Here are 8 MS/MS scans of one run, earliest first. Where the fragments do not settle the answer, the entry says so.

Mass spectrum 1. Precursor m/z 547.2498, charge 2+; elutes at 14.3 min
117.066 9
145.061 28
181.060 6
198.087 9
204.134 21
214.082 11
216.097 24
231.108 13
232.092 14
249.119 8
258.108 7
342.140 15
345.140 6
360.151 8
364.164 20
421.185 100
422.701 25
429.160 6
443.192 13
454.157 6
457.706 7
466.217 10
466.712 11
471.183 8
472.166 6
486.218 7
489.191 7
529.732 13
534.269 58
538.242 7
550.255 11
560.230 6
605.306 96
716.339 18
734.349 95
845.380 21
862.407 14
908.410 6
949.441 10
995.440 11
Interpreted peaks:
ion	m/z
a(2)	117.066
b(2)	145.061
int(SQ-H2O)	198.087
y(2)	204.134
b(3)-H2O	214.082
int(SQ)	216.097
b(3)	232.092
int(QE)	258.108
b(4)-H2O	342.140
int(SQE)	345.140
b(4)	360.151
y(3)	364.164
y(4)	421.185
y(8)-H2O^2	422.701
y(9)-H2O^2	466.217
y(9)-NH3^2	466.712
b(5)-H2O	471.183
b(5)-NH3	472.166
b(5)	489.191
y(5)	534.269
p-H2O^2	538.242
b(6)	560.230
y(6)	605.306
y(7)-H2O	716.339
y(7)	734.349
y(8)-NH3	845.380
y(8)	862.407
y(9)	949.441
Best match: SGSQEALGC(cam)GK, probability 99%
Bond coverage: 8 of 10
Observed mass: 1092.485 Da

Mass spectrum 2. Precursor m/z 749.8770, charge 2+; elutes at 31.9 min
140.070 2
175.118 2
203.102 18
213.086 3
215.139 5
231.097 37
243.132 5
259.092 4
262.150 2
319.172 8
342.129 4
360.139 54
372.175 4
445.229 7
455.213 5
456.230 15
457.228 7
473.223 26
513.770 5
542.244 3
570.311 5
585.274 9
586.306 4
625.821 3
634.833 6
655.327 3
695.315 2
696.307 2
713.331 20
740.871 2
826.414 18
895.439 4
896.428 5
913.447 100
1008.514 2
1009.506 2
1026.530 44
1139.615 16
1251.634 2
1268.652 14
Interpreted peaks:
ion	m/z
y(1)	175.118
a(2)	203.102
b(2)-H2O	213.086
int(EL-CO)	215.139
b(2)	231.097
int(EL)	243.132
int(EE)	259.092
y(2)	262.150
y(3)	319.172
b(3)-H2O	342.129
b(3)	360.139
int(EEL)	372.175
a(4)	445.229
b(4)-H2O	455.213
y(4)	456.230
y(8)^2	457.228
b(4)	473.223
y(9)^2	513.770
y(10)^2	570.311
y(5)	585.274
b(5)	586.306
y(11)-H2O^2	625.821
y(11)^2	634.833
b(6)-H2O	655.327
y(6)-H2O	695.315
y(6)-NH3	696.307
y(6)	713.331
p-H2O^2	740.871
y(7)	826.414
y(8)-H2O	895.439
y(8)-NH3	896.428
y(8)	913.447
y(9)-H2O	1008.514
y(9)-NH3	1009.506
y(9)	1026.530
y(10)	1139.615
y(11)-NH3	1251.634
y(11)	1268.652
Best match: TEELISLQEHGSR, probability 99%
Bond coverage: 11 of 12
Observed mass: 1497.739 Da

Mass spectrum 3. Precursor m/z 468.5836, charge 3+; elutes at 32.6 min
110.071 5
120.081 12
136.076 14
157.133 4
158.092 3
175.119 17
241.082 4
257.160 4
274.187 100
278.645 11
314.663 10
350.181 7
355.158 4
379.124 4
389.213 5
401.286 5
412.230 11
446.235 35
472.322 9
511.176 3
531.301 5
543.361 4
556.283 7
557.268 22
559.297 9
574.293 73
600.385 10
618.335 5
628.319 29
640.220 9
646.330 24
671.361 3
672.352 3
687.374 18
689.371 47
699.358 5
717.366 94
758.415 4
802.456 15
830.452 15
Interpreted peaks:
ion	m/z
imm(F)	120.081
y(1)-NH3	158.092
y(1)	175.119
y(2)-NH3	257.160
y(2)	274.187
y(5)-H2O^2	278.645
b(6)-H2O^2	314.663
b(7)-H2O^2	350.181
y(3)	389.213
b(4)	412.230
y(4)	446.235
a(5)	531.301
y(5)-H2O	556.283
y(5)-NH3	557.268
b(5)	559.297
y(5)	574.293
a(6)	618.335
b(6)-H2O	628.319
b(6)	646.330
y(6)	687.374
a(7)	689.371
b(7)-H2O	699.358
b(7)	717.366
y(7)	758.415
a(8)	802.456
b(8)	830.452
Best match: RPSAFSAIQGDVR, probability 99%
Bond coverage: 9 of 12
Observed mass: 1402.729 Da

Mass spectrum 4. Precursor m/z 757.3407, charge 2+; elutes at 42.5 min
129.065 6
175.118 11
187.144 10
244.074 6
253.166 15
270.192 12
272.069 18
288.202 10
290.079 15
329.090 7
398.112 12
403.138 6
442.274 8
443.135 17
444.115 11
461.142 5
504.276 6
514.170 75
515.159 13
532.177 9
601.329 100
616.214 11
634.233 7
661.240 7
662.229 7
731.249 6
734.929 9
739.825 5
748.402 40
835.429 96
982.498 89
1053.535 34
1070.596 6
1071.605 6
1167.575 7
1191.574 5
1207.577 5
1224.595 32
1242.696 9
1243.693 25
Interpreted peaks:
ion	m/z
y(1)	175.118
y(2)-H2O	270.192
b(2)-H2O	272.069
y(2)	288.202
b(2)	290.079
b(3)-H2O	329.090
int(C(cam)GNA)	403.138
b(4)-H2O	443.135
b(4)-NH3	444.115
b(4)	461.142
y(4)	504.276
b(5)-H2O	514.170
b(5)-NH3	515.159
b(5)	532.177
y(5)	601.329
b(6)-H2O	661.240
y(6)	748.402
y(7)	835.429
y(8)	982.498
y(9)	1053.535
y(10)	1167.575
y(11)-NH3	1207.577
y(11)	1224.595
Best match: EC(cam)GNAFSFPSEIR, probability 99%
Bond coverage: 10 of 12
Observed mass: 1512.667 Da

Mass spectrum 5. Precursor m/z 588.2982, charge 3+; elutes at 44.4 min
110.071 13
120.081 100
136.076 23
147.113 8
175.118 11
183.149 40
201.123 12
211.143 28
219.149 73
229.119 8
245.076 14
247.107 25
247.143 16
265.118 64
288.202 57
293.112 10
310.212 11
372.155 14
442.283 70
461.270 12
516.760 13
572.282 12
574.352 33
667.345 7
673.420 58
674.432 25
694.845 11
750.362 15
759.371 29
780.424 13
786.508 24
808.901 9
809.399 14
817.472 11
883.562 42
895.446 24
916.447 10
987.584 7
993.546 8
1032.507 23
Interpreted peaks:
ion	m/z
imm(H)	110.071
imm(F)	120.081
imm(Y)	136.076
y(1)	175.118
a(2)	219.149
b(2)	247.143
y(2)	288.202
y(12)-NH3^2	750.362
Best match: FVEDIQHDLTYNLR, probability 60%
Observed mass: 1761.873 Da

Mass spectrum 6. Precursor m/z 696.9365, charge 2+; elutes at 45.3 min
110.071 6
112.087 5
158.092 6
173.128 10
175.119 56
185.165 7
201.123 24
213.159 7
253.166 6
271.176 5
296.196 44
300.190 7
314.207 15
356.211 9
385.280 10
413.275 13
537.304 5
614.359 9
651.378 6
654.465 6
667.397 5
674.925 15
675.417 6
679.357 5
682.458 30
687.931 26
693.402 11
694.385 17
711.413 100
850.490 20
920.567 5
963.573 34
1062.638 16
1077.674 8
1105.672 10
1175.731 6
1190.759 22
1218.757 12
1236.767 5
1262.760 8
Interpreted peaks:
ion	m/z
imm(R-NH3)	112.087
y(1)-NH3	158.092
a(2)	173.128
y(1)	175.119
int(LV-CO)	185.165
b(2)	201.123
int(LV)	213.159
y(2)-NH3	271.176
b(3)-H2O	296.196
int(SLV)	300.190
b(3)	314.207
y(7)^2	356.211
a(4)	385.280
b(4)	413.275
int(PPGTAL)	537.304
y(6)	614.359
a(6)	654.465
b(6)	682.458
p-H2O^2	687.931
y(7)-H2O	693.402
y(7)-NH3	694.385
y(7)	711.413
y(8)-NH3	850.490
y(9)-NH3	963.573
y(10)-NH3	1062.638
a(11)	1077.674
b(11)	1105.672
y(11)-NH3	1175.731
a(12)	1190.759
b(12)	1218.757
y(12)-NH3	1262.760
Best match: LSLVLRPPGTALR, probability 99%
Bond coverage: 7 of 12
Observed mass: 1391.858 Da

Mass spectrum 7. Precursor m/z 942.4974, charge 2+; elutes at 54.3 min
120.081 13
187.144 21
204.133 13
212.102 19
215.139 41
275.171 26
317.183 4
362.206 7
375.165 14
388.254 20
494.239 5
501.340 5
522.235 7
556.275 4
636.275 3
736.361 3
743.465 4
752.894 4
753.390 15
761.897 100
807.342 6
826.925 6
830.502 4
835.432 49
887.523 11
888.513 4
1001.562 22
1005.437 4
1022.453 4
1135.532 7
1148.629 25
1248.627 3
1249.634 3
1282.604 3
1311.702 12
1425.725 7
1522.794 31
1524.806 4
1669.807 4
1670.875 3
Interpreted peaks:
ion	m/z
imm(F)	120.081
a(2)	187.144
y(2)	204.133
int(PN)	212.102
b(2)	215.139
y(3)	275.171
b(3)	362.206
int(PNY)	375.165
y(4)	388.254
y(5)	501.340
int(FPNY)	522.235
b(5)-NH3	556.275
int(PNYFN)	636.275
b(6)	736.361
y(7)	743.465
y(14)-H2O^2	752.894
y(14)-NH3^2	753.390
y(14)^2	761.897
y(15)-NH3^2	826.925
y(8)	830.502
y(15)^2	835.432
y(9)	887.523
y(10)	1001.562
y(11)	1148.629
y(12)	1311.702
y(13)	1425.725
y(14)	1522.794
Best match: TLFPNYFNGSEIIIAGK, probability 99%
Bond coverage: 13 of 16
Observed mass: 1882.980 Da

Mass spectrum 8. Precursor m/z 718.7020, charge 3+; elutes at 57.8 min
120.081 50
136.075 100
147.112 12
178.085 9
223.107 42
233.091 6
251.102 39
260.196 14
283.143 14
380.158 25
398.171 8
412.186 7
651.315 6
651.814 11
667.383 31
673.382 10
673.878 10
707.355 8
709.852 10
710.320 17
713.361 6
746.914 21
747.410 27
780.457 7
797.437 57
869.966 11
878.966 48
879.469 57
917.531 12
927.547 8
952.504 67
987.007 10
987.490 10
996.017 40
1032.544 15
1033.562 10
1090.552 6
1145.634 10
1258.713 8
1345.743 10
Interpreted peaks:
ion	m/z
imm(F)	120.081
imm(Y)	136.075
y(1)	147.112
a(2)	223.107
b(2)-H2O	233.091
b(2)	251.102
y(2)	260.196
b(3)-H2O	380.158
b(3)	398.171
int(FYT)	412.186
y(5)	667.383
y(11)^2	673.382
y(11)^2 M+1	673.878
y(12)^2	746.914
y(12)^2 M+1	747.410
y(6)	780.457
y(13)^2	797.437
y(14)-H2O^2	869.966
y(14)^2	878.966
y(14)^2 M+1	879.469
y(7)	917.531
y(15)^2	952.504
y(16)-H2O^2	987.007
y(16)-NH3^2	987.490
y(16)^2	996.017
y(8)	1032.544
y(9)	1145.634
y(10)	1258.713
y(11)	1345.743
Best match: YSFYTFSLLDHLPYFIK, probability 99%
Bond coverage: 14 of 16
Observed mass: 2153.084 Da

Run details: Acquired with HCD fragmentation. These are synthetic peptides, not a digest.